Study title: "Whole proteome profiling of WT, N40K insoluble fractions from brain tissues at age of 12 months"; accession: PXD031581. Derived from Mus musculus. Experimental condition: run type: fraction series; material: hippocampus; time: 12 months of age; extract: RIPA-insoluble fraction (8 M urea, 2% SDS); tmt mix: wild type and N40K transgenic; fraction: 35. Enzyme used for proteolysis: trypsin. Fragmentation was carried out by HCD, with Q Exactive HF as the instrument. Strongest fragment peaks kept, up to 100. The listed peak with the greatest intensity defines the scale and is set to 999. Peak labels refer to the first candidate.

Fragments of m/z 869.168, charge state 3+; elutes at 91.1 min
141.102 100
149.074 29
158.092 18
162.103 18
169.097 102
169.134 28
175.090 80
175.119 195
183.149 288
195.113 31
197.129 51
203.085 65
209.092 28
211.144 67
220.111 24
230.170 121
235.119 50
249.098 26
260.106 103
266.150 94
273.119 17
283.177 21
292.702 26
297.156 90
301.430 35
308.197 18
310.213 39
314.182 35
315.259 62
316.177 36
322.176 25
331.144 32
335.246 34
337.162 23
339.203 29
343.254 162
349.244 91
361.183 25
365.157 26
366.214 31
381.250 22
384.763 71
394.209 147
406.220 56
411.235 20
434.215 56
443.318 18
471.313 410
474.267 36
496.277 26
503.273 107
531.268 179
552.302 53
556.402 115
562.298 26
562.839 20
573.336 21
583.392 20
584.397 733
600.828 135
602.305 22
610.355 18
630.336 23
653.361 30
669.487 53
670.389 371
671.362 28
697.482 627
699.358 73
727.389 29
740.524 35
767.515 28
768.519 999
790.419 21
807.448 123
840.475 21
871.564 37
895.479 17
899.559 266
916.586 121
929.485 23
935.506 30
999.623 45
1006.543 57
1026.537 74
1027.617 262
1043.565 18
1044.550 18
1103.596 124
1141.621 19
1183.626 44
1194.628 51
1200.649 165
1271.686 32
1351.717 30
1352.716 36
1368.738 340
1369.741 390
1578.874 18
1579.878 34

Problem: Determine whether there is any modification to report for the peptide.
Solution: Yes. Modification entry: a TMT 6/10/11-plex tag on the N-terminus.

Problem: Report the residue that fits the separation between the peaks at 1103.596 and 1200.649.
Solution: Here the gap is 97.053, a match for proline (P) with its residue mass of 97.053.

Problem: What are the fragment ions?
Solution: 175.119 -> y(1) +R, 361.183 -> y(3) +AD, 474.267 -> y(4) +L, 573.336 -> y(5) +V, 670.389 -> y(6) +P, 807.448 -> y(7) +H, 935.506 -> y(8) +Q, 1006.543 -> y(9) +A, 1103.596 -> y(10) +P, 552.302 -> y(10)++, 1200.649 -> y(11) +P, 600.828 -> y(11)++, 1271.686 -> y(12) +A, 1368.738 -> y(13) +P, 1578.874 -> y(15) +PI, 343.254 -> b(1) +[TMT6plex]-I, 471.313 -> b(2) +Q, 584.397 -> b(3) +L, 697.482 -> b(4) +I, 768.519 -> b(5) +A, 899.559 -> b(6) +M, 1027.617 -> b(7) +Q, 158.092 -> y(1)-NH3, 273.119 -> y(2)-NH3, 653.361 -> y(6)-NH3, 790.419 -> y(7)-NH3, 1183.626 -> y(11)-NH3, 1351.717 -> y(13)-NH3, 315.259 -> a(1), 443.318 -> a(2), 556.402 -> a(3), 669.487 -> a(4), 740.524 -> a(5), 871.564 -> a(6), 999.623 -> a(7), 141.102 -> PA-CO internal, 169.097 -> PA internal, 169.134 -> PV-CO internal, 175.090 -> AM-CO internal, 183.149 -> PI-CO internal, 195.113 -> PP internal, 197.129 -> PV internal, 203.085 -> AM internal, 211.144 -> PI internal, 235.119 -> HP internal, 260.106 -> MQ internal, 266.150 -> PAP internal, 297.156 -> PAQ internal, 308.197 -> PIP internal, 310.213 -> PVL internal, 331.144 -> AMQ internal, 337.162 -> AQH internal, 339.203 -> QPI internal, 381.250 -> PVLA internal, 394.209 -> PPAQ internal, 434.215 -> PAQH internal, 496.277 -> PVLAD internal, 531.268 -> PPAQH internal, 562.298 -> PAPPAQ internal, 630.336 -> PAQHPV internal, 230.170 -> whole tag, 1352.716 -> y(13)-NH3 isotope, 1369.741 -> y(13) isotope

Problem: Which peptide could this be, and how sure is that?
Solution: [TMT6plex]-IQLIAMQPIPAPPAQHPVLADR, probability 99%

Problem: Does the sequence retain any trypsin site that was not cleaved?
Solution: No.